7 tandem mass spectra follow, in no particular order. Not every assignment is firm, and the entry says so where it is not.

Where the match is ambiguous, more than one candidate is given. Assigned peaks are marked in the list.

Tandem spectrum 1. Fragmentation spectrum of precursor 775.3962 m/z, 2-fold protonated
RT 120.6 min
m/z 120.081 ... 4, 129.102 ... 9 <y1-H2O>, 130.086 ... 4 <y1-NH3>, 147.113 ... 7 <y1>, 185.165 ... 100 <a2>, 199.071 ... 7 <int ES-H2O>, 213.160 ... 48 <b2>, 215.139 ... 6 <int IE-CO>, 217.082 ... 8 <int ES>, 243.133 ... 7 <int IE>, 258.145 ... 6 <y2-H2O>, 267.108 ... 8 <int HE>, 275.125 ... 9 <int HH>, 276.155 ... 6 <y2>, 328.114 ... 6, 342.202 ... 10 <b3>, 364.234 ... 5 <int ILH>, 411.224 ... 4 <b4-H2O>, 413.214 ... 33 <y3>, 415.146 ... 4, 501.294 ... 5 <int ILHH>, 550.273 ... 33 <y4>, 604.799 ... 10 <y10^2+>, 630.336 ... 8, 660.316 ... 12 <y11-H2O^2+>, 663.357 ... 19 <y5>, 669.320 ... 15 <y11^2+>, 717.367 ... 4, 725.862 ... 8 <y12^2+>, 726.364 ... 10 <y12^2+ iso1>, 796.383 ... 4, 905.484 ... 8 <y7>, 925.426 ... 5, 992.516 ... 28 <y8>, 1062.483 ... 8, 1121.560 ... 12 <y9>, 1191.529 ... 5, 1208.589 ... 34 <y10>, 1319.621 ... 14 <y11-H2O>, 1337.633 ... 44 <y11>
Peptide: VIESESEILHHEK
Certainty: 99%
Other candidates: none
Backbone bonds with an ion: 11 of 12; Specificity: one end was not made by the enzyme

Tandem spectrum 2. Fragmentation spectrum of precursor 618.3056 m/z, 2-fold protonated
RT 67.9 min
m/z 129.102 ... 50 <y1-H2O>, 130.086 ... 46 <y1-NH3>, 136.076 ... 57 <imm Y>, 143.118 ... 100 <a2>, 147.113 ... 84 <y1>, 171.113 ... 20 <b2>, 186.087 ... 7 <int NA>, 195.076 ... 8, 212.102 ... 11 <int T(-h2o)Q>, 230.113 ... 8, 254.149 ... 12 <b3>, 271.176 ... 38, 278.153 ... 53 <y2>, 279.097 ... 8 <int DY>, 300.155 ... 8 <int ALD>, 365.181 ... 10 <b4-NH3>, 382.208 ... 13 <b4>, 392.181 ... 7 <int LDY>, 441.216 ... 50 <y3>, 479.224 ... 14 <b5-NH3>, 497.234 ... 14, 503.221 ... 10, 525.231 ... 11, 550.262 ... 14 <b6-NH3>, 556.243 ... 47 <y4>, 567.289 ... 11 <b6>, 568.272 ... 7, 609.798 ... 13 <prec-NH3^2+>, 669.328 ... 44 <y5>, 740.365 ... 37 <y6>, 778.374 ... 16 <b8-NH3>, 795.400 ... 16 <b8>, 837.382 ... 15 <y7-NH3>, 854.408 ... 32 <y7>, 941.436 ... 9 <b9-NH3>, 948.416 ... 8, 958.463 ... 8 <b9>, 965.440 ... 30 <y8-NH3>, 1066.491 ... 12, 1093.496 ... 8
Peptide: GIT(-h2o)QNALDYMK
Certainty: 90%
Other candidates: none
Backbone bonds with an ion: 9 of 10

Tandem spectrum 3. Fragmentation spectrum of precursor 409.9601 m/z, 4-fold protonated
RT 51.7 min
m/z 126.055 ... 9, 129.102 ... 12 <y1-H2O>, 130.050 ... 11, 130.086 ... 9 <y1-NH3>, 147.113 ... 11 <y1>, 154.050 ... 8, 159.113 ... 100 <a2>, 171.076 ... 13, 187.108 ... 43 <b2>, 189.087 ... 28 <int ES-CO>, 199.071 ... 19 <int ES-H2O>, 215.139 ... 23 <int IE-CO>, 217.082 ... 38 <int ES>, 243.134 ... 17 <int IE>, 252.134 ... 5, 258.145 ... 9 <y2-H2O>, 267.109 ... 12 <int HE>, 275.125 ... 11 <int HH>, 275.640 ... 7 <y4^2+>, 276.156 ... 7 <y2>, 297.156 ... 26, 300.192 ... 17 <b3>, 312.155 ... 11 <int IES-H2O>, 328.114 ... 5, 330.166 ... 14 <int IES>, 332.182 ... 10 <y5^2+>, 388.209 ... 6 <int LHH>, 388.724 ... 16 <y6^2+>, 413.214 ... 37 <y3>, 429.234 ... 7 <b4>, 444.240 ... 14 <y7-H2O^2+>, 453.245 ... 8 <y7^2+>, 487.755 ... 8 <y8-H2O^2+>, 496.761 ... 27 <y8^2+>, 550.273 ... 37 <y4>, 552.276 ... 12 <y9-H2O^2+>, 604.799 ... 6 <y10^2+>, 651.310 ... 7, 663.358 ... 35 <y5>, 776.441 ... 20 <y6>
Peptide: SVIESESEILHHEK
Certainty: 99%
Other candidates: none
Backbone bonds with an ion: 11 of 13; Specificity: one end was not made by the enzyme

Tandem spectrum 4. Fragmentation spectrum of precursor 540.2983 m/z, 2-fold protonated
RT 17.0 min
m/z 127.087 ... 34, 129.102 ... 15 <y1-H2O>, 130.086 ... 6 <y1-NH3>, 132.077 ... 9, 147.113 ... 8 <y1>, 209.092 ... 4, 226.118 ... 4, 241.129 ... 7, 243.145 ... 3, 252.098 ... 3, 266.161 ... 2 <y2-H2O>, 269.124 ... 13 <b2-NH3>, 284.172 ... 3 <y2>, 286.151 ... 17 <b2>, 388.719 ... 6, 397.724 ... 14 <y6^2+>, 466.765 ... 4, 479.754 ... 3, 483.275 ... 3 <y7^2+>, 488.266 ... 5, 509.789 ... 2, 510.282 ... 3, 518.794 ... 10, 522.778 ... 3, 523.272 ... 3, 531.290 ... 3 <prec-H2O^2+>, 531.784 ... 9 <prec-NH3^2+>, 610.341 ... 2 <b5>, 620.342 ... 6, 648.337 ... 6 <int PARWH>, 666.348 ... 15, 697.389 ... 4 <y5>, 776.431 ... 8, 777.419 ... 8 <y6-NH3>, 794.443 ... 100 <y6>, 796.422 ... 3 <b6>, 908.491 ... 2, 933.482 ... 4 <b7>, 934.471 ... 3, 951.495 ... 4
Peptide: NK(carb)PARWHK
Certainty: 70%
Other candidates: (carb)-NKPARWHK (20%)

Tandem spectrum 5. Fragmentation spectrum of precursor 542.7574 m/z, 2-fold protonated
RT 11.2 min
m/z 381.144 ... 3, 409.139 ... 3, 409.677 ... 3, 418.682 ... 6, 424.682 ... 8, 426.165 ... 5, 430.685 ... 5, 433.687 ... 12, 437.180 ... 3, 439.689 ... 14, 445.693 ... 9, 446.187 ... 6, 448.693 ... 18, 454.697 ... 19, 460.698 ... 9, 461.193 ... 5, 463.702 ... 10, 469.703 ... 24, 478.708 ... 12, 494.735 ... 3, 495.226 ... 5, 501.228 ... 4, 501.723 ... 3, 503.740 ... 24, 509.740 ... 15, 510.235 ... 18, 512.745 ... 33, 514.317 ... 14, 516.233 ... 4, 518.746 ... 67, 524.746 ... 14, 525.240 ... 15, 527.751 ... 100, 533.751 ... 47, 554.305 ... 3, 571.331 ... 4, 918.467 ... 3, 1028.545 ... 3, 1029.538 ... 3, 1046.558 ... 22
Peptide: no confident match

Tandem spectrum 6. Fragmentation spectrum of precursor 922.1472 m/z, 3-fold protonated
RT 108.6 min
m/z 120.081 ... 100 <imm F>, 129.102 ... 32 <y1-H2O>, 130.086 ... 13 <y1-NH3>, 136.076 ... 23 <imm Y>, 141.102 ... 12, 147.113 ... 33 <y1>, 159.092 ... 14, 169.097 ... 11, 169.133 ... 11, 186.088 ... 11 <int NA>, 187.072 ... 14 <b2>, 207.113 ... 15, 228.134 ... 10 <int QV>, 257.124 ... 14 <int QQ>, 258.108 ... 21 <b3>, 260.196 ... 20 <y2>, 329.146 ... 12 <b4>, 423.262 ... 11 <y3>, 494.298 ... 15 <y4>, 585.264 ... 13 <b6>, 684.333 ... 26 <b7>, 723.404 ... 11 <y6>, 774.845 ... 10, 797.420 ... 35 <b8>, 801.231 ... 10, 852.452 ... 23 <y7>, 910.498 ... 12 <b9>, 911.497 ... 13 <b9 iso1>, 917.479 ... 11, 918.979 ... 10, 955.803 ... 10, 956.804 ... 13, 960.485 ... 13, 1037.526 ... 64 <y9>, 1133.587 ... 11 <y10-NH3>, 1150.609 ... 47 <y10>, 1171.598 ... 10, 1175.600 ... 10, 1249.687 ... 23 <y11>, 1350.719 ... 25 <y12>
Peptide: N(deam)AAAQQVLLENNFTVINAEQTAYLK
Certainty: 98%
Other candidates: none
Backbone bonds with an ion: 17 of 24

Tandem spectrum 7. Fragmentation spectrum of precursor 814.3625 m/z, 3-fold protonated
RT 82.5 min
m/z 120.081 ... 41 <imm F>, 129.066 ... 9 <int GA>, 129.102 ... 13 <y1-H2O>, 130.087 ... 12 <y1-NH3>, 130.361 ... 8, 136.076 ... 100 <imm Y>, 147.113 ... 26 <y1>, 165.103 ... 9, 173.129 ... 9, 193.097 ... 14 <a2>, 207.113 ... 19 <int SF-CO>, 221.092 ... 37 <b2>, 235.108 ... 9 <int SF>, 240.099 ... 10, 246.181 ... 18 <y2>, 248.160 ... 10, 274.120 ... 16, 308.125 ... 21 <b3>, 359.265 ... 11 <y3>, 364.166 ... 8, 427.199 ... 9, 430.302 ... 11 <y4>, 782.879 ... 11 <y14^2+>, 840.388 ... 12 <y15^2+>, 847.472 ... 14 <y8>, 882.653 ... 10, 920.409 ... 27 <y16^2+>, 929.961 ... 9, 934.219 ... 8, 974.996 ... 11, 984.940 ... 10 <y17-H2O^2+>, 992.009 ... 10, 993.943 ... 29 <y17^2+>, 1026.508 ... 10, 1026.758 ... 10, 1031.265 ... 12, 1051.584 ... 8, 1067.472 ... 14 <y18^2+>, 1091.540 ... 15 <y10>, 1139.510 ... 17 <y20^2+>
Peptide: YGSFFC(cam)DC(cam)GAK(cam)EDGSC(cam)LALVK
Certainty: 35%
Other candidates: none

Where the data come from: Proteins were proteolysed with trypsin. The mass spectrometer used was Orbitrap Exploris 480, with HCD as the fragmentation method.